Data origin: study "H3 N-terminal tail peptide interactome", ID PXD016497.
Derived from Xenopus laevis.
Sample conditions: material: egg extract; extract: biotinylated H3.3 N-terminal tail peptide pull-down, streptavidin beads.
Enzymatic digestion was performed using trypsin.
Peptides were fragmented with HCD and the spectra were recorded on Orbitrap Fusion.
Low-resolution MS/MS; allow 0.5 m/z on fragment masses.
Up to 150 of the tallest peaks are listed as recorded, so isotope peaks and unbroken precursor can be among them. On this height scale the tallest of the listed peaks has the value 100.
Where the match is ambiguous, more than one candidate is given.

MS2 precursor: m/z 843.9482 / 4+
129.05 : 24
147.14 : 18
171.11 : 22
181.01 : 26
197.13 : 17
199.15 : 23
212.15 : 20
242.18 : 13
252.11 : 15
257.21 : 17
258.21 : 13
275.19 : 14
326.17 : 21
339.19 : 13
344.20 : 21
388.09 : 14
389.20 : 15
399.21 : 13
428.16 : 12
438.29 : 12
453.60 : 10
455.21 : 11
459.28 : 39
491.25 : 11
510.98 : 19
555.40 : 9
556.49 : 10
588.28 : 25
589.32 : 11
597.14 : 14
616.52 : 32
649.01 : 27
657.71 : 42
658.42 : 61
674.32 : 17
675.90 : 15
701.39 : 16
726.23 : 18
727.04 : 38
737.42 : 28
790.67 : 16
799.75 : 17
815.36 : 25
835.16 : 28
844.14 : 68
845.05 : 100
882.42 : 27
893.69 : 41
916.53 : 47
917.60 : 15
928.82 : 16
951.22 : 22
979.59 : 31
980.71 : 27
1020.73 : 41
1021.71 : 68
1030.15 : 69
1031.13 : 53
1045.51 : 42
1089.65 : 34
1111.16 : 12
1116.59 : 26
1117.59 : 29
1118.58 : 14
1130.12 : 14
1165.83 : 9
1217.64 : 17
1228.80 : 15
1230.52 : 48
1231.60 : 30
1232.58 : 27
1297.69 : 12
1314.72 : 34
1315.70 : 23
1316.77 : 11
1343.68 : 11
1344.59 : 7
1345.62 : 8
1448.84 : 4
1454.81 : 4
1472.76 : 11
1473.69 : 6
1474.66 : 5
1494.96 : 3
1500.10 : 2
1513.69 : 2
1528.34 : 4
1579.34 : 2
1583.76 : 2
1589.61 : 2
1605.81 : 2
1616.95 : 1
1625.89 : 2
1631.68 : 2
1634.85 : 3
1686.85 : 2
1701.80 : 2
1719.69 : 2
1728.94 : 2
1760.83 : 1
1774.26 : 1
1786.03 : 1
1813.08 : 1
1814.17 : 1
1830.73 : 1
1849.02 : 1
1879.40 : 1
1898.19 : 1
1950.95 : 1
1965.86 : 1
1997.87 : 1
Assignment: KKPTPIQLNPNPEGTAVN[Deamidated]GTPTAETNLEALQK (60%); alternatively KKPTPIQLN[Deamidated]PNPEGTAVNGTPTAETNLEALQK (10%); alternatively KKPTPIQLNPN[Deamidated]PEGTAVNGTPTAETNLEALQK (10%)
The site of the modification is ambiguous.
Observed mass: 3371.764 Da
Fragment assignments, assuming the first:
129.05	y1-H2O or b2^2
147.14	y1
257.21	b2
275.19	y2
326.17	a3
388.09	y3
438.29	b4-NH3
455.21	b4
459.28	y4
510.98	b9^2
588.28	y5
589.32	y5 M+1
616.52	b11^2
701.39	y6
815.36	y7
835.16	b16-H2O^2 or y16-H2O^2
893.69	b17^2
916.53	y8
917.60	y8 M+1
951.22	b18^2
979.59	b19^2
1020.73	b9
1030.15	b20^2
1045.51	y9
1116.59	y10
1117.59	b10
1118.58	b10 M+1
1217.64	y11
1297.69	y12-NH3
1314.72	y12
1315.70	y12 M+1
1345.62	y26-H2O^2
1448.84	b28-H2O^2
1454.81	y14-H2O
1472.76	y14
1473.69	y14 M+1
1786.03	b17